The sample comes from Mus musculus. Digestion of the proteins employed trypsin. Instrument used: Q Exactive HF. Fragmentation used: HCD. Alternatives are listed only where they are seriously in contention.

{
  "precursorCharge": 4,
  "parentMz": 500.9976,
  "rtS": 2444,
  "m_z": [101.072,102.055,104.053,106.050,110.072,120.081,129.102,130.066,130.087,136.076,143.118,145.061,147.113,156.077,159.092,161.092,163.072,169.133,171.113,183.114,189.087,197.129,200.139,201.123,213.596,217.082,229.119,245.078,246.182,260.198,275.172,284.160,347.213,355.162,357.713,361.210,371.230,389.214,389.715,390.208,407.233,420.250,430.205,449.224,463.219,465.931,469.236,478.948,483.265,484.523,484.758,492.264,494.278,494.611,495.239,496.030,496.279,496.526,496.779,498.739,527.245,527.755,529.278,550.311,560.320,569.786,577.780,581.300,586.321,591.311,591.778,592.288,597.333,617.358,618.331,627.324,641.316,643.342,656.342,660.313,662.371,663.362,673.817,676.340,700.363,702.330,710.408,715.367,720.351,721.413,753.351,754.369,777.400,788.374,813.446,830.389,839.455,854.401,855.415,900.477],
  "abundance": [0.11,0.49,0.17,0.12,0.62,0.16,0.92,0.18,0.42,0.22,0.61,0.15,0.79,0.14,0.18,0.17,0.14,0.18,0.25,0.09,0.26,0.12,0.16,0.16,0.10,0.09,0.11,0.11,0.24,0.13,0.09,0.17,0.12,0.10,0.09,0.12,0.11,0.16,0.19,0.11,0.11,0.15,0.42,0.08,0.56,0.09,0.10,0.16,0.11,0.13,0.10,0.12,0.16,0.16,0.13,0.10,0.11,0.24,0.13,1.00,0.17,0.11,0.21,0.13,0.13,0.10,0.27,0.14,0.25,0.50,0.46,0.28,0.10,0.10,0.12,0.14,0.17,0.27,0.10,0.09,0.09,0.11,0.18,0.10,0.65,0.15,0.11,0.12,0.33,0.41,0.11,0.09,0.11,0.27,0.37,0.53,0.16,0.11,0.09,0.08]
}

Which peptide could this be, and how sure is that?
{"RSGEVMQHAWVEGNSSVK": "99%"}

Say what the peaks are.
101.072  Imm-Q
102.055  Imm-E
104.053  Imm-M
110.072  Imm-H
129.102  y1-H2O
130.087  y1-NH3
147.113  y1
159.092  Imm-W
246.182  y2
420.250  y4
430.205  b4
463.219  b8++
498.739  b9++
529.278  b5
591.311  y6
591.778  b10++
641.316  b11++
660.313  b6
720.351  y7
788.374  b7

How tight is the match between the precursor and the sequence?
The m/z should be 500.9956 in theory, so the error is +3.9 ppm.